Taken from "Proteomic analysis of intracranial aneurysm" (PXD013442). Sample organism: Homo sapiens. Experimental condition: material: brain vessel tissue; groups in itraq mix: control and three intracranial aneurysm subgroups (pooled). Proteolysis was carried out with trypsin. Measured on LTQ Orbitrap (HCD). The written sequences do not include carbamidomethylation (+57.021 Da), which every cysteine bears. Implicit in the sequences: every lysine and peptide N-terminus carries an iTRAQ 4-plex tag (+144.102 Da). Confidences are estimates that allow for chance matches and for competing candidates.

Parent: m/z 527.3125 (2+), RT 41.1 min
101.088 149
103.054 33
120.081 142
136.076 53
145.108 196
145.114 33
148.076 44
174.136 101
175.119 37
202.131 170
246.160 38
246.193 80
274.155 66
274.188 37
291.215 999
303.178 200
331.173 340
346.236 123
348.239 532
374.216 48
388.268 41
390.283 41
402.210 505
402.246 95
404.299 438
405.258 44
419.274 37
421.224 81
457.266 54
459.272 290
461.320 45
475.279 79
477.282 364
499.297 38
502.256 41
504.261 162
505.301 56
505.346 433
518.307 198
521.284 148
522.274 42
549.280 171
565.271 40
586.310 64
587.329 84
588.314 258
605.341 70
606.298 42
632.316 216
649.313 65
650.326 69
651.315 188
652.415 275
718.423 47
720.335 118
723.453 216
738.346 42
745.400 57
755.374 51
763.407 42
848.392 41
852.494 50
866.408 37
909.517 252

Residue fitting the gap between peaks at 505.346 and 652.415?
Spacing 147.069 -> phenylalanine (F), residue mass 147.068.

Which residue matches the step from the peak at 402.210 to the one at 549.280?
The residue matching the gap of 147.070 is phenylalanine (F), residue mass 147.068.

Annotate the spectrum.
mz,ion
291.215,y1
404.299,y2
505.346,y3
652.415,y4
723.453,y5
852.494,y6
202.131,b1
331.173,b2
402.210,b3
549.280,b4
650.326,b5
763.407,b6
274.188,y1-NH3
632.316,b5-H2O
745.400,b6-H2O
174.136,a1
303.178,a2
374.216,a3
521.284,a4
518.307,precursor-H2O++
120.081,imm(F)
145.108,intact tag

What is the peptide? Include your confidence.
GEAFTLK, confident

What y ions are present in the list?
y1, y2, y3, y4, y5 and y6.

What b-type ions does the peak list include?
b1, b2, b3, b4, b5 and b6.

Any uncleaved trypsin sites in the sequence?
Missed sites: 0.